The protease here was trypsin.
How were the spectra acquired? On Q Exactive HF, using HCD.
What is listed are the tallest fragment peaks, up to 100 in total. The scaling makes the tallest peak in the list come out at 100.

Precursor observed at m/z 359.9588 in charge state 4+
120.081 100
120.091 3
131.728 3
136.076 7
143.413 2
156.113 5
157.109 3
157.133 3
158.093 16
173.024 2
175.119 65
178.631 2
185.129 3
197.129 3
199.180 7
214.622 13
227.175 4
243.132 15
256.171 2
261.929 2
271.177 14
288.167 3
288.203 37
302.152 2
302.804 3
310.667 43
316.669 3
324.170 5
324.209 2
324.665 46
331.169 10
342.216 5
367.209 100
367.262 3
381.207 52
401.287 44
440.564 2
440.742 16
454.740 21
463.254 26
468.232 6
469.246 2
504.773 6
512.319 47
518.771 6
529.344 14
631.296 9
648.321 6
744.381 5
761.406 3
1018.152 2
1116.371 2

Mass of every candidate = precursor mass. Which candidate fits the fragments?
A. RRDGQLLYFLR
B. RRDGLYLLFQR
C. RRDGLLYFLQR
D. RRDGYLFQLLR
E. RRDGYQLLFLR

Choice D, RRDGYLFQLLR.

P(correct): 99%
Peak labels:
y(1) 175.12
y(2) 288.20
y(3) 401.29
y(4) 529.34
b(2)++ 157.11
b(3)++ 214.62
b(4)++ 243.13
b(5) 648.32
b(5)++ 324.67
b(6) 761.41
b(6)++ 381.21
b(7)++ 454.74
b(8)++ 518.77
y(1)-NH3 158.09
y(2)-NH3 271.18
y(4)-NH3 512.32
b(4)-NH3 468.23
b(5)-NH3 631.30
b(6)-NH3 744.38
int LL-CO 199.18
int LL 227.18
F immonium 120.08
Y immonium 136.08